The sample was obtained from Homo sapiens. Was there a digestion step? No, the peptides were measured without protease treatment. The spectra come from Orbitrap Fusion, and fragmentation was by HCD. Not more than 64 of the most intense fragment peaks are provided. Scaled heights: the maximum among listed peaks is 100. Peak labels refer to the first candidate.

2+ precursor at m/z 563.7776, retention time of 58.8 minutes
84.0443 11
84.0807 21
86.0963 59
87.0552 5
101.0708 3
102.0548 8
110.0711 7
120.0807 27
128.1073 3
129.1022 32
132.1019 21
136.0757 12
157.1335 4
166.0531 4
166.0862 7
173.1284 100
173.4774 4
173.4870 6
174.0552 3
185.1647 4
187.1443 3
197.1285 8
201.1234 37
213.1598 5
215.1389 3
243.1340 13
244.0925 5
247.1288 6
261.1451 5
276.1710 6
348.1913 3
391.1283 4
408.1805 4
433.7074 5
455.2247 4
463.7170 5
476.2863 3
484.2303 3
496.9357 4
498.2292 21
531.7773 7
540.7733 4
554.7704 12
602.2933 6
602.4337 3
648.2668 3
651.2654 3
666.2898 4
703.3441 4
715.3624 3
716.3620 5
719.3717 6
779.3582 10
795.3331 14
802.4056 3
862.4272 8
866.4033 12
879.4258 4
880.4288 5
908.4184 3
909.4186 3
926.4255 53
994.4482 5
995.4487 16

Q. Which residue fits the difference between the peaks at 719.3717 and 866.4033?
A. Subtraction gives 147.0316, which matches the residue mass of methionine (M) with oxidation (147.0354).

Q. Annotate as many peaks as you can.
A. 132.1019 -> y1 +L; 261.1451 -> y2 +E; 408.1805 -> y3 +M[+15.9949]; 651.2654 -> y5 +DQ; 779.3582 -> y6 +K; 926.4255 -> y7 +F; 463.7170 -> y7(2+); 201.1234 -> b2 +SL; 348.1913 -> b3 +F; 476.2863 -> b4 +K; 719.3717 -> b6 +DQ; 866.4033 -> b7 +M[+15.9949]; 433.7074 -> b7(2+); 995.4487 -> b8 +E; 498.2292 -> b8(2+); 243.1340 -> y2-H2O; 715.3624 -> y6-CH4SO; 862.4272 -> y7-CH4SO; 908.4184 -> y7-H2O; 802.4056 -> b7-CH4SO; 173.1284 -> a2; 531.7773 -> parent-CH4SO(2+); 554.7704 -> parent-H2O(2+); 244.0925 -> internal-DQ; 276.1710 -> internal-FK; 391.1283 -> internal-DQM[+15.9949]; 84.0443 -> immonium E-H2O; 84.0807 -> immonium K-NH3; 86.0963 -> immonium L/I; 101.0708 -> immonium Q; 102.0548 -> immonium E; 120.0807 -> immonium F; 909.4186 -> y7-H2O M+1

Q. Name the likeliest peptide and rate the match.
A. SLFKDQM[+15.9949]EL [99%]

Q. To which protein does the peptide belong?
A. Importin-8 (IPO8, O15397), residues 448 to 456.